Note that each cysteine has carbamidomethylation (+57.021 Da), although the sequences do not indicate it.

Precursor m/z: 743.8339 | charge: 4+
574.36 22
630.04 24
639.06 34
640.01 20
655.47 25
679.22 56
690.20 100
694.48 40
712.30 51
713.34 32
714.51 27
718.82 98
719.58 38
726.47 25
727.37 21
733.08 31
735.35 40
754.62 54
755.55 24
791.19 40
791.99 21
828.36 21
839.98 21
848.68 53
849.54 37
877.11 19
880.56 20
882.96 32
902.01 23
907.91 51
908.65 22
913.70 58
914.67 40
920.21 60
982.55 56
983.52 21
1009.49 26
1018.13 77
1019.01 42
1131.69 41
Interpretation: TPQEQQPEAGEEEKDEGKNENLEESK
Est. probability: 90%
Cleavages seen: 7 of 25 | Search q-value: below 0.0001 | Protein match: 5'-AMP-activated protein kinase subunit beta-1 (CGI_10016569, K1R5W2) | Protein's organism: Magallana gigas | Observed mass: 2971.306 Da | Order not fixed by the main ion series: T1-Q3, E4-Q6, P7-E8, G10-D15, G17-N19, E20-K26
Peaks accounted for:
574.36 22 y10^2+
630.04 24 ?
639.06 34 y11^2+
640.01 20 ?
655.47 25 y17^3+
679.22 56 y18^3+
690.20 100 ?
694.48 40 ?
712.30 51 b6
713.34 32 ?
714.51 27 ?
718.82 98 ?
719.58 38 ?
726.47 25 ?
727.37 21 ?
733.08 31 ?
735.35 40 ?
754.62 54 y20^3+
755.55 24 ?
791.19 40 ?
791.99 21 ?
828.36 21 ?
839.98 21 y22^3+ or b15-H2O^2+
848.68 53 y7
849.54 37 y7 iso1
877.11 19 ?
880.56 20 y15-H2O^2+
882.96 32 y23^3+
902.01 23 ?
907.91 51 ?
908.65 22 ?
913.70 58 b16^2+
914.67 40 ?
920.21 60 ?
982.55 56 y17^2+
983.52 21 ?
1009.49 26 b9
1018.13 77 y18^2+
1019.01 42 ?
1131.69 41 ?

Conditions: Derived from Magallana gigas. Experimental condition: material: gill mitochondria; extract: phosphoprotein-enriched mitochondrial proteins. Proteins were cut into peptides with trypsin. The fragment scans are low resolution (about ±0.5 m/z).